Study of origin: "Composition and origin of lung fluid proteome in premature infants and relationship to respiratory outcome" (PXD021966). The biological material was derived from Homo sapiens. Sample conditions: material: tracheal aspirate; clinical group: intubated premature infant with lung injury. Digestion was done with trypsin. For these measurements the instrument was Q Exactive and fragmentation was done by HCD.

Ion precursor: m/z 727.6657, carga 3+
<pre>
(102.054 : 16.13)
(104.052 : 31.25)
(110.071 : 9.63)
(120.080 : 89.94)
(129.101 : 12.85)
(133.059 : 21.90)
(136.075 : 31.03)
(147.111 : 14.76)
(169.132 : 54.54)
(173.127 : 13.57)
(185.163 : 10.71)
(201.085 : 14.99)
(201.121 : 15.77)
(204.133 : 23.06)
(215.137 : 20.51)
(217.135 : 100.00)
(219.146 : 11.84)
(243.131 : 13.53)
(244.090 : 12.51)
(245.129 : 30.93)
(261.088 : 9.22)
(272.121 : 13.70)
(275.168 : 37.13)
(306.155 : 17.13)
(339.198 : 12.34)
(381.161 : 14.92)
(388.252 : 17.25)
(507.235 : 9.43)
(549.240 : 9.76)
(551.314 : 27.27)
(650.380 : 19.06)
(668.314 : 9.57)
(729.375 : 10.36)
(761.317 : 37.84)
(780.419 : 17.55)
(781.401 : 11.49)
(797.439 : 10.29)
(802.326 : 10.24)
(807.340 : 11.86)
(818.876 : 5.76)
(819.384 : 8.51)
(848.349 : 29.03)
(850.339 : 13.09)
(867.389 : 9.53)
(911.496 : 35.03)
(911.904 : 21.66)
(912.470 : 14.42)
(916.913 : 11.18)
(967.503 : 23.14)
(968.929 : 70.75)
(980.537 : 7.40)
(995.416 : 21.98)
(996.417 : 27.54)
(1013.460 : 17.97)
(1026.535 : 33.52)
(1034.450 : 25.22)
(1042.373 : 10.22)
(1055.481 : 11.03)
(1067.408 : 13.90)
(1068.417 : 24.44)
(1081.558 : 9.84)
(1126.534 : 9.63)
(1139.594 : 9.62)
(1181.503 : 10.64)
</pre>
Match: IMNGEADAMSLDGGFVYIAGK with a sodium ion in place of a proton (+21.982 Da) (unlocalised) (90%)
Peak annotations: 217.135 a2; 120.080 imm. F; 968.929 y19 2+; 275.168 y3; 911.496 y9; 104.052 imm. M; 136.075 imm. Y; 245.129 b2; 551.314 y5; 1034.450 y20 2+; 204.133 y2; 911.904 y18 2+; 650.380 y6; 780.419 y7-NH3; 388.252 y4; 102.054 imm. E; 201.121 int. SL; 201.085 int. EA; 147.111 y1; 173.127 int. SL-CO; 129.101 y1-H2O; 1042.373 b10; 1139.594 y11; 819.384 y16 2+ iso1; 818.876 y16 2+